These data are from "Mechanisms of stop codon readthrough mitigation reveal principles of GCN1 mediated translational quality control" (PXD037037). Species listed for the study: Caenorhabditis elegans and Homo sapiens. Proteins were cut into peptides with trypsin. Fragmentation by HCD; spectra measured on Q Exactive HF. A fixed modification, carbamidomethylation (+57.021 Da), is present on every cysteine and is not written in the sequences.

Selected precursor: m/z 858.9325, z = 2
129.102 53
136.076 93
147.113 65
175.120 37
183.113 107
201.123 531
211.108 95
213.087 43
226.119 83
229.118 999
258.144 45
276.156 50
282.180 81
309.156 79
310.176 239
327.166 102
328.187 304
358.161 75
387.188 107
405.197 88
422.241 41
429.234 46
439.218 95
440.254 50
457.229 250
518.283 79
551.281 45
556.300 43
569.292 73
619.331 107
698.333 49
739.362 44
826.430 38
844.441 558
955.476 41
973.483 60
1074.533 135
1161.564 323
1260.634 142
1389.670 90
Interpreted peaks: {"147.11": "y(1) +K", "276.16": "y(2) +E", "405.20": "y(3) +E", "518.28": "y(4) +I", "619.33": "y(5) +T", "844.44": "y(7) +PQ", "973.48": "y(8) +E", "1074.53": "y(9) +T", "1161.56": "y(10) +S", "1260.63": "y(11) +V", "1389.67": "y(12) +E", "229.12": "b(2) +EV", "328.19": "b(3) +V", "457.23": "b(4) +E", "556.30": "b(5) +V", "129.10": "y(1)-H2O", "258.14": "y(2)-H2O", "387.19": "y(3)-H2O", "826.43": "y(7)-H2O", "955.48": "y(8)-H2O", "211.11": "b(2)-H2O", "310.18": "b(3)-H2O", "439.22": "b(4)-H2O", "201.12": "a(2)", "429.23": "a(4)", "226.12": "PQ internal", "309.16": "PQT-H2O internal", "327.17": "PQT internal", "440.25": "PQTI internal", "569.29": "PQTIE internal", "698.33": "PQTIEE internal"}
Best match: EVVEVSTEPQTIEEK, probability 0.99
Modified residues: none; Chemical formula: C73H121N17O30; Precursor error: +2.3 ppm; Bonds covered: 12 of 14; From protein: Transmembrane protein (CELE_Y37H2A.14, A5PEY0); Protein's organism: Caenorhabditis elegans; Residues whose order the peaks leave open: E1-V2, P9-Q10